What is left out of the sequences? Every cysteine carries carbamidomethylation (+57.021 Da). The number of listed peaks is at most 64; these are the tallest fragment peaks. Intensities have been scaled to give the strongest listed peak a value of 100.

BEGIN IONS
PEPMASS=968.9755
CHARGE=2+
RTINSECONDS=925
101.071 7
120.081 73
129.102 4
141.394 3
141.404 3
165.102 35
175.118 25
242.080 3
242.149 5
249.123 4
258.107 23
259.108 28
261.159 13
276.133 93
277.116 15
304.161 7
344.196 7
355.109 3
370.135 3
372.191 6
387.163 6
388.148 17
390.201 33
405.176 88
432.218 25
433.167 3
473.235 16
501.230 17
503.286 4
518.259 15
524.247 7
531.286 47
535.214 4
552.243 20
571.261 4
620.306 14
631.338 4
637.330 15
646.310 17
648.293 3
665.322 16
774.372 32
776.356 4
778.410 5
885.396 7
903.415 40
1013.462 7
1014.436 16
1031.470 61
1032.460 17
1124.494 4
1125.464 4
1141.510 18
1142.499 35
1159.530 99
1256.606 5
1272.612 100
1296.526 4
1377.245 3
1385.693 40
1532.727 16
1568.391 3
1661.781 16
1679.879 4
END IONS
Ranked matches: {"FQEFLIQQEQDVQER": "99%"}
PTMs: none; Monoisotopic mass: 1935.9327 Da; Precursor mass error: +2.0 ppm; Matched intensity: 85%; Bonds covered: 13 of 14; Neutral mass: 1935.936 Da; Order taken from the database: F1-Q2
Assignments: imm. Q (101.071), imm. F (120.081), y1 (175.118), int. IQ (242.149), int. EF-CO (249.123), int. QE (258.107), b2-NH3 (259.108), int. FL (261.159), b2 (276.133), int. EF (277.116), y2 (304.161), int. EFL-H2O (372.191), b3-H2O (387.163), b3-NH3 (388.148), int. EFL (390.201), b3 (405.176), y3 (432.218), int. EFLI (503.286), int. QEFL (518.259), a4 (524.247), y4 (531.286), b4-NH3 (535.214), b4 (552.243), y9-H2O++ (571.261), a5 (637.330), y5 (646.310), b5-NH3 (648.293), b5 (665.322), y6 (774.372), b6 (778.410), y7-H2O (885.396), y7 (903.415), y8-H2O (1013.462), y8-NH3 (1014.436), y8 (1031.470), y9-H2O (1141.510), y9-NH3 (1142.499), y9 (1159.530), y10 (1272.612), y11 (1385.693)

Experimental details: Species in the dataset: Dictyostelium discoideum and Salmonella enterica subsp. enterica serovar Typhimurium str. 14028S. The sample: fraction: gel slice 3. Protease: trypsin. Run on Q Exactive, fragmented with HCD.